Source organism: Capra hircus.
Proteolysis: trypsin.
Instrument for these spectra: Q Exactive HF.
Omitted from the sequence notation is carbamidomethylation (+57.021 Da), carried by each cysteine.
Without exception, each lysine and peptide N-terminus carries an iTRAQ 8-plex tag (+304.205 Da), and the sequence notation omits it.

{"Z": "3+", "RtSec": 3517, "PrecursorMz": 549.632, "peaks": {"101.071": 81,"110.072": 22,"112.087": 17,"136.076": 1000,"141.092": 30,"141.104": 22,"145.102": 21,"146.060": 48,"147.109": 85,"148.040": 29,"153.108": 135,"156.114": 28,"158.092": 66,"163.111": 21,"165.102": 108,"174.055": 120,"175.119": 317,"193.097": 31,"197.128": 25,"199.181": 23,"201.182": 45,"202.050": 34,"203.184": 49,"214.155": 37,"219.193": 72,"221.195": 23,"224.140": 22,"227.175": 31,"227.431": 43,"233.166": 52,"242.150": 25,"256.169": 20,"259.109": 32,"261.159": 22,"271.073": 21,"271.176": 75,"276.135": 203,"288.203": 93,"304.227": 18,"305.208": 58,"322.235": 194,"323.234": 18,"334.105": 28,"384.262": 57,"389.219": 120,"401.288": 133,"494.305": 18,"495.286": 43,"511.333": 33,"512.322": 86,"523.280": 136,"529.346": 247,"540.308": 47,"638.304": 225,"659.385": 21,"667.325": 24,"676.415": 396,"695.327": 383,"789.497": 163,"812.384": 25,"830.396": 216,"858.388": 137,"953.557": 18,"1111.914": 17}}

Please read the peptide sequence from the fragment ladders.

Precursor: m/z 549.632; charge: 3+; neutral mass: 1645.874 Da.

The y series goes from the C-terminus, and its starting value is water plus a proton (19.018):
y1 175.119: +156.101 = R
y2 288.203: +113.084 = L/I
y3 401.288: +113.085 = L/I
y4 529.346: +128.058 = Q
y5 676.415: +147.069 = F
y6 789.497: +113.082 = L/I
The gap from the last y ion to the whole peptide (MH+) is 857.38, which corresponds to an unresolved gap

b ions in order from the N-terminus, measured from a proton (1.007):
b ion 523.280: +522.273 = a gap, perhaps A + M(+15.99), or M + S, after taking off the terminal +304.21
b ion 638.304: +115.024 = D
b ion 695.327: +57.023 = G
b ion 858.388: +163.061 = Y

Combined: [gap 522.273]DGYLFQLLR. These steps give only the mass of each gap. L stands for leucine or isoleucine, which have the same mass.

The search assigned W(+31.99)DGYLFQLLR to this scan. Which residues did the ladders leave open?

The gap of 522.273 is (+304.21)-W(+31.99), calculated 522.275.
Its calculated mass is 1645.877 Da, and the precursor gives 1645.874.

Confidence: strong, 90%
Peak assignments:
* 175.119 = y1
* 288.203 = y2
* 401.288 = y3
* 529.346 = y4
* 676.415 = y5
* 789.497 = y6
* 523.280 = b1
* 638.304 = b2
* 695.327 = b3
* 858.388 = b4
* 158.092 = y1-NH3
* 271.176 = y2-NH3
* 384.262 = y3-NH3
* 511.333 = y4-H2O
* 512.322 = y4-NH3
* 659.385 = y5-NH3
* 495.286 = a1
* 830.396 = a4
* 199.181 = int. LL-CO
* 214.155 = int. QL-CO
* 227.175 = int. LL
* 233.166 = int. LF-CO
* 242.150 = int. QL
* 261.159 = int. LF
* 276.135 = int. FQ
* 389.219 = int. LFQ
* 101.071 = Q immonium
* 112.087 = R-NH3 immonium
* 136.076 = Y immonium